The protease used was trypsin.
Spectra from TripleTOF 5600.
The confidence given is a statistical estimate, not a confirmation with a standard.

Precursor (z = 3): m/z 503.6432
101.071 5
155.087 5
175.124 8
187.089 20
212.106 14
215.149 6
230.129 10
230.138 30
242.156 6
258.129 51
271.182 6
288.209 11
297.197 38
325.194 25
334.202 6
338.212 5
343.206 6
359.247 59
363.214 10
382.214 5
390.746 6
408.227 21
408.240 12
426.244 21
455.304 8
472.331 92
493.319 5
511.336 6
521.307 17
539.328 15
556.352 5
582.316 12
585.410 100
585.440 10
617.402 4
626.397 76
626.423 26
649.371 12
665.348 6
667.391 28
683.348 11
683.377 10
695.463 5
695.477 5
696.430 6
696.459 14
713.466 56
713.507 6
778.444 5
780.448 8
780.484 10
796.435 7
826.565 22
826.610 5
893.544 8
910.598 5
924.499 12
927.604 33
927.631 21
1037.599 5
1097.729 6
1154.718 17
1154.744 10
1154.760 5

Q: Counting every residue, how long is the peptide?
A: The peptide is 14 residues long.

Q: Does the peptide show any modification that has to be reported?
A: Modifications to report: none.

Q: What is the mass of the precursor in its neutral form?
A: By the relation M = (m/z − 1.00728) × 3, M is 1507.908 Da.

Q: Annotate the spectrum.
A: 101.071 immonium Q, 212.106 int PGG, 230.129 a2, 258.129 b2, 271.182 y2-17, 288.209 y2, 359.247 y3, 455.304 y4-17, 472.331 y4, 582.316 b6, 585.410 y5, 617.402 y12-18^2+, 626.397 y12^2+, 665.348 b7-18, 683.348 b7, 696.430 y6-17, 713.466 y6, 778.444 b8-18, 796.435 b8, 826.565 y7, 924.499 b9, 927.604 y8, 1037.599 b10, 1097.729 y10, 1154.718 y11

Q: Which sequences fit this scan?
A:
  AWPGGITLQLLAIR	99%

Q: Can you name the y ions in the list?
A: y2, y3, y4, y5, y6, y7, y8, y10, y11 and y12.

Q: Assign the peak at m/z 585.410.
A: The ion y5 accounts for m/z 585.410: the last 5 residues (LLAIR), charge 1+.